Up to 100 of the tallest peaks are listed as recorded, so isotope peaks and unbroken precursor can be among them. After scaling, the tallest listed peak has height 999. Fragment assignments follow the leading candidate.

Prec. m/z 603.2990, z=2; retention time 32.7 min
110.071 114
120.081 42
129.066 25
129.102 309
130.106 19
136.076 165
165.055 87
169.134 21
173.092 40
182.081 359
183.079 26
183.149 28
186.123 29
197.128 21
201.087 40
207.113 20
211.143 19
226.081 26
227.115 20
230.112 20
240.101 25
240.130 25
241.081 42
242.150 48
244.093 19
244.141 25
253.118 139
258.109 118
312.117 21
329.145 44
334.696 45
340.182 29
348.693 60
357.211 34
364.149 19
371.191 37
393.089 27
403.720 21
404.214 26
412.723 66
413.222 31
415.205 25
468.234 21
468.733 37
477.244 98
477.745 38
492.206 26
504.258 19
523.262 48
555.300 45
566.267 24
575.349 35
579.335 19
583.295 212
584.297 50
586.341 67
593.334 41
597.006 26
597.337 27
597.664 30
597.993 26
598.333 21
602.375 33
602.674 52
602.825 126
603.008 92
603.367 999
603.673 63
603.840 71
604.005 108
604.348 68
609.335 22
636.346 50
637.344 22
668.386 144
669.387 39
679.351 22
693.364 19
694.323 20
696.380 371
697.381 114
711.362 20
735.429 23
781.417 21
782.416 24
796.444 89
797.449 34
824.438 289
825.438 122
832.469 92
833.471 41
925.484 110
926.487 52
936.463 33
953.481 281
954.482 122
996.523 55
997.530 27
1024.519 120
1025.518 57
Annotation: 182.081 [y1 +Y] | 253.118 [y2 +A] | 244.141 [b2 +SR] | 415.205 [b4 +NG] | 583.295 [b6 +PA] | 696.380 [b7 +L] | 348.693 [b7 2+] | 824.438 [b8 +Q] | 412.723 [b8 2+] | 953.481 [b9 +E] | 477.244 [b9 2+] | 1024.519 [b10 +A] | 364.149 [y3-H2O] | 492.206 [y4-H2O] | 227.115 [b2-NH3] | 566.267 [b6-NH3] | 679.351 [b7-NH3] | 340.182 [b7-NH3 2+] | 403.720 [b8-H2O 2+] | 936.463 [b9-NH3] | 468.234 [b9-H2O 2+] | 468.733 [b9-NH3 2+] | 555.300 [a6] | 668.386 [a7] | 796.444 [a8] | 925.484 [a9] | 996.523 [a10] | 173.092 [internal-EA-CO] | 201.087 [internal-EA] | 230.112 [internal-QE-CO] | 242.150 [internal-LQ] | 258.109 [internal-QE] | 329.145 [internal-QEA] | 371.191 [internal-LQE] | 136.076 [Imm-Y] | 413.222 [b8 2+ iso1] | 477.745 [b9 2+ iso1] | 584.297 [b6 iso1] | 669.387 [a7 iso1] | 697.381 [b7 iso1] | 797.449 [a8 iso1] | 825.438 [b8 iso1] | 926.487 [a9 iso1] | 954.482 [b9 iso1] | 997.530 [a10 iso1] | 1025.518 [b10 iso1]
First choice: SRNGPALQEAY - 99%
Error: -0.2 ppm | Cleavages seen: 7 of 10 | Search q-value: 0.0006 | Source protein: Drebrin-like protein (DBNL, Q9UJU6) | Observed mass: 1204.583 Da | Order taken from the database: S1-R2, N3-G4, P5-A6

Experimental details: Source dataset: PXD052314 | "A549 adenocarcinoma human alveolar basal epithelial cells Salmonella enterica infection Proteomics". The study covers Escherichia coli and Homo sapiens. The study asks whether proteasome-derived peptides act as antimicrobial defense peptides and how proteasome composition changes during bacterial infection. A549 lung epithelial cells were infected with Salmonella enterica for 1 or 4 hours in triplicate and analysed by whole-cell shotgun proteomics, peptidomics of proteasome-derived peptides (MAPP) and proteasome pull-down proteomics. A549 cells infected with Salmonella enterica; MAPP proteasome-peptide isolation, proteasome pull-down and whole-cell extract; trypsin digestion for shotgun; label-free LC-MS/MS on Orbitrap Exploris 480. The peptides went into the measurement without being digested by a protease. The instrument was Orbitrap Exploris 480, and the fragmentation method was HCD.